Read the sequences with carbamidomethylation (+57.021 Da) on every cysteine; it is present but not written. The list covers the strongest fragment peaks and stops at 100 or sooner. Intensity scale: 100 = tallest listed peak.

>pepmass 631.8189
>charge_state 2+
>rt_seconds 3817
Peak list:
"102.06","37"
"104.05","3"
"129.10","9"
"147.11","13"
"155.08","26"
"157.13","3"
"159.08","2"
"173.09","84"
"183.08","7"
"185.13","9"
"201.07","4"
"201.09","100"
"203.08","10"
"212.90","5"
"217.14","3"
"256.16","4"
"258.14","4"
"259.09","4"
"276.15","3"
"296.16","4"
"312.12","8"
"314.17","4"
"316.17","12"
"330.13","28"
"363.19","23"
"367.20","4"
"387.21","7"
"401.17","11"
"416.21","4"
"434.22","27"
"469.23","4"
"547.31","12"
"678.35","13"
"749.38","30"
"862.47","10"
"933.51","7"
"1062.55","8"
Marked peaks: 147.11 is y1 +K, 276.15 is y2 +E, 363.19 is y3 +S, 434.22 is y4 +A, 547.31 is y5 +I, 678.35 is y6 +M, 749.38 is y7 +A, 862.47 is y8 +I, 933.51 is y9 +A, 1062.55 is y10 +E, 201.09 is b2 +AE, 330.13 is b3 +E, 401.17 is b4 +A, 129.10 is y1-H2O, 258.14 is y2-H2O, 416.21 is y4-H2O, 183.08 is b2-H2O, 312.12 is b3-H2O, 173.09 is a2, 157.13 is int(AI-CO), 159.08 is int(AS), 185.13 is int(AI), 203.08 is int(AM), 256.16 is int(AIA), 259.09 is int(EE), 296.16 is int(EAI-H2O), 314.17 is int(EAI), 316.17 is int(IAM), 387.21 is int(AIAM), 102.06 is immonium E, 104.05 is immonium M
Rank 1: AEEAIAMIASEK
Confidence: very high
Alternative assignments: nothing close
Modified residues: none; Molecular formula: C53H91N13O20S; Precursor error: +0.7 ppm; Explained intensity: 92%; Cleavages seen: 10 of 11; Residues whose order the peaks leave open: A1-E2

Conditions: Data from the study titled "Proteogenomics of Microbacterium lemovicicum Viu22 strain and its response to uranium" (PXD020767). The sample was taken from Microbacterium sp. LEw-1055. Proteolysis was carried out with trypsin. The spectra were recorded on Q Exactive HF.